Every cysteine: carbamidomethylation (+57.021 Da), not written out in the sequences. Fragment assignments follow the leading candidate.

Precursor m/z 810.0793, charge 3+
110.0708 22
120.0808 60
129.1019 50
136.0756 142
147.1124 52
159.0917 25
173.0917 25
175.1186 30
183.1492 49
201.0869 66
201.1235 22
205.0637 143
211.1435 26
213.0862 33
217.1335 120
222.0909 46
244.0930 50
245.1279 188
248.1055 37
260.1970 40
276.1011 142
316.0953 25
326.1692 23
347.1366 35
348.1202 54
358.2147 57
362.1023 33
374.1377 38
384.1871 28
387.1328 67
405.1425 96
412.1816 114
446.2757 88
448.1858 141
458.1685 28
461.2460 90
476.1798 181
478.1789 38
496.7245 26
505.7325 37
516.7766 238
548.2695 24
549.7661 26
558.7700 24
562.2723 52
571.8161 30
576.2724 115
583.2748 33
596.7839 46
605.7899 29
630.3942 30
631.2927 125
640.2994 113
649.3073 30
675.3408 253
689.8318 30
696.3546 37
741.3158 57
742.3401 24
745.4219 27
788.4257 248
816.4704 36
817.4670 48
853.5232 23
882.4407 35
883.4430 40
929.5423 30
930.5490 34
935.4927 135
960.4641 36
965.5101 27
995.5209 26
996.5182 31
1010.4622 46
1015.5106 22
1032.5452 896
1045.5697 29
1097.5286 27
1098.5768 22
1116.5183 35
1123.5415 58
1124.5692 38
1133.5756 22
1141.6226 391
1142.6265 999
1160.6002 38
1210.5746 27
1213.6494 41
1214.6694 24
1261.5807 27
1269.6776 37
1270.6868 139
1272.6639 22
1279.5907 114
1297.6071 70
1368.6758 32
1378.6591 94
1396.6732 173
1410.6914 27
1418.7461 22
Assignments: [(175.1186, "y1"), (461.2460, "y4"), (576.2724, "y5"), (675.3408, "y6"), (788.4257, "y7"), (935.4927, "y8"), (1032.5452, "y9"), (516.7766, "y9 2+"), (741.3158, "b6"), (1010.4622, "b9"), (505.7325, "b9 2+"), (1123.5415, "b10"), (562.2723, "b10 2+"), (1210.5746, "b11"), (605.7899, "b11 2+"), (1297.6071, "b12"), (649.3073, "b12 2+"), (1396.6732, "b13"), (1015.5106, "y9-NH3"), (1124.5692, "y21-NH3 2+"), (496.7245, "b9-H2O 2+"), (596.7839, "b11-H2O 2+"), (1279.5907, "b12-H2O"), (640.2994, "b12-H2O 2+"), (1378.6591, "b13-H2O"), (689.8318, "b13-H2O 2+"), (1368.6758, "a13"), (173.0917, "int TA"), (201.1235, "int LS"), (213.0862, "int PD"), (217.1335, "int PF-CO"), (245.1279, "int PF"), (326.1692, "int PDL"), (358.2147, "int PFI"), (110.0708, "immonium H"), (120.0808, "immonium F"), (136.0756, "immonium Y")]
Best hit: YPDLDHPTALSSVPFIVDTNAR
Confidence in the match: secure
Close rivals: none
Calculated monoisotopic mass: 2427.2070 Da
Matched intensity: 47%
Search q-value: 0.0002
Precursor neutral mass: 2427.216 Da
Another precursor seems to contribute: AEM[+15.9949]GAPDLADAIWLK, charge 2, m/z 808.90; its peaks: y1 147.1124, b2 201.0869, y2 260.1970, b3 348.1202, b4 405.1425, y3 446.2757, b5 476.1798, y5 630.3942, y6 745.4219, y8 929.5423, y10 1141.6226, y12 1269.6776

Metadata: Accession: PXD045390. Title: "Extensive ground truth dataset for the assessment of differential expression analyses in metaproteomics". FASP (pure cultures, matrix 1) or S-Trap (matrices 2, 3) lysis and tryptic digestion, C18 desalting; peptides mixed at defined ratios; 1 µg on 75 cm C18 nanoLC, 140 min gradient, Orbitrap Exploris 480 DDA top15. The peptides result from digestion with trypsin. Data were collected with HCD fragmentation on Orbitrap Exploris 480.